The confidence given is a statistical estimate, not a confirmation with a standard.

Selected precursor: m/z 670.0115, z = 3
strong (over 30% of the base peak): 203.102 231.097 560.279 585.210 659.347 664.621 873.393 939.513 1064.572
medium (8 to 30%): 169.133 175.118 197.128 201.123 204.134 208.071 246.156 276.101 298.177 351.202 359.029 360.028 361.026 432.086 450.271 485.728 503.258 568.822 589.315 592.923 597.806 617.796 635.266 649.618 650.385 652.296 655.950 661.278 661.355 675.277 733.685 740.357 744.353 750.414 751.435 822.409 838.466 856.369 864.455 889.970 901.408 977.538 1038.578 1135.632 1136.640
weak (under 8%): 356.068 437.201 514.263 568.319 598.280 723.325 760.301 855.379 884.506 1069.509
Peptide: TEEKQQEPVTSTSLVFGK - confident
Molecular formula: C87H142N22O32
Theoretical neutral mass: 2007.0161 Da
Share of listed intensity explained: 38%
Bonds covered: 11 of 17
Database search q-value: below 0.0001
Residues whose order the peaks leave open: T1-E2, E3-Q6, S13-L14, G17-K18
Annotated peaks: {"203.102": "a2", "204.134": "y2", "231.097": "b2", "298.177": "internal-PVT", "351.202": "y3", "437.201": "b7^2+", "450.271": "y4", "485.728": "b8^2+", "514.263": "internal-EKQQ", "568.319": "y11^2+", "598.280": "b5-H2O", "650.385": "y6", "744.353": "b6", "751.435": "y7", "838.466": "y8", "855.379": "b7-H2O", "856.369": "b7-NH3", "873.393": "b7", "939.513": "y9", "1038.578": "y10", "1069.509": "b9", "1135.632": "y11", "1136.640": "y11 iso1"}

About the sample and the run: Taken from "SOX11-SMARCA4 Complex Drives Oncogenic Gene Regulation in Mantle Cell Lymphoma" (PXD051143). Sample species: Homo sapiens. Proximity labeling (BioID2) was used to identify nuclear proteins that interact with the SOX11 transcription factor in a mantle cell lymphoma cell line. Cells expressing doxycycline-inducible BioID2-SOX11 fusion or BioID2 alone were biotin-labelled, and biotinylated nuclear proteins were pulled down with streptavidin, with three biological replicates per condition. The sample: strain: JVM2; material: nuclear protein extract; genotype: BioID2-SOX11 fusion; treatment: doxycycline 0.1 ug/mL and biotin 50 uM; time: 24 h; extract: streptavidin pull-down of biotinylated proteins. Proteins were cut into peptides with trypsin. The measurements used Orbitrap Fusion Lumos as the mass spectrometer and HCD for fragmentation.